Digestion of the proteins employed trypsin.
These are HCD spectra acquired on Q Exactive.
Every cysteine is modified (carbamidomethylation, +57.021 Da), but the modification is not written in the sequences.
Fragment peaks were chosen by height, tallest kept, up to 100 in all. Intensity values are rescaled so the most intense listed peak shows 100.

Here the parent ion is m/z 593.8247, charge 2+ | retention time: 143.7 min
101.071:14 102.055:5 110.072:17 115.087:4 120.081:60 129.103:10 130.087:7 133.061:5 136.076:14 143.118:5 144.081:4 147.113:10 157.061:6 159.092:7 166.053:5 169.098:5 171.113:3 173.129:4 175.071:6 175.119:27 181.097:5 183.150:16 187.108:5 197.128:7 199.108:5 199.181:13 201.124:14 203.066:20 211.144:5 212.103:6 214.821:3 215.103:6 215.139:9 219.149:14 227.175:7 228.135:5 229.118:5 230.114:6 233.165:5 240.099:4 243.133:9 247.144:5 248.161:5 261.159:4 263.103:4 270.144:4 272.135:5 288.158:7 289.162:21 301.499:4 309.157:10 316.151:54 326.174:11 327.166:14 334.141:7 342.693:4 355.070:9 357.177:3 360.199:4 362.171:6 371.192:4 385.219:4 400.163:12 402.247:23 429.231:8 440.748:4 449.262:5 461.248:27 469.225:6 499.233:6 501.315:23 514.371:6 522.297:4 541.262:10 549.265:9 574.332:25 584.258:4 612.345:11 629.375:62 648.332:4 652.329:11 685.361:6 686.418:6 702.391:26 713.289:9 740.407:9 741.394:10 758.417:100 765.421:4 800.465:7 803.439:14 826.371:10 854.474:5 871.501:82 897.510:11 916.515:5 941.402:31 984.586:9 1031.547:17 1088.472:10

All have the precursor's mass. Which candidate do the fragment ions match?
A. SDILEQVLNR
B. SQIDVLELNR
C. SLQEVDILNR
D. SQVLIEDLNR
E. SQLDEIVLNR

A fits best. For the b and y ions, the match counts are 11 for A, 3 for B, 4 for C, 3 for D and 4 for E.

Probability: 99%
Peak labels: imm Q at 101.071; imm E at 102.055; a2 at 175.071; y1 at 175.119; internal IL-CO at 199.181; internal DI-CO at 201.124; b2 at 203.066; internal LE-CO at 215.139; internal IL at 227.175; internal QV at 228.135; internal DI at 229.118; internal LE at 243.133; y2-NH3 at 272.135; a3 at 288.158; y2 at 289.162; b3 at 316.151; internal EQV at 357.177; internal LEQ at 371.192; y3-NH3 at 385.219; y3 at 402.247; b4 at 429.231; y4 at 501.315; y5-NH3 at 612.345; y5 at 629.375; y6-H2O at 740.407; y6-NH3 at 741.394; y6 at 758.417; y7-NH3 at 854.474; y7 at 871.501; y8 at 984.586
Looks chimeric with: VDPTQPIDLTQLTNAR (3+), giving b2 at 215.103; y3 at 360.199; y4 at 461.248; b5 at 541.262; y5 at 574.332; y6 at 702.391; y7 at 803.439; y9 at 1031.547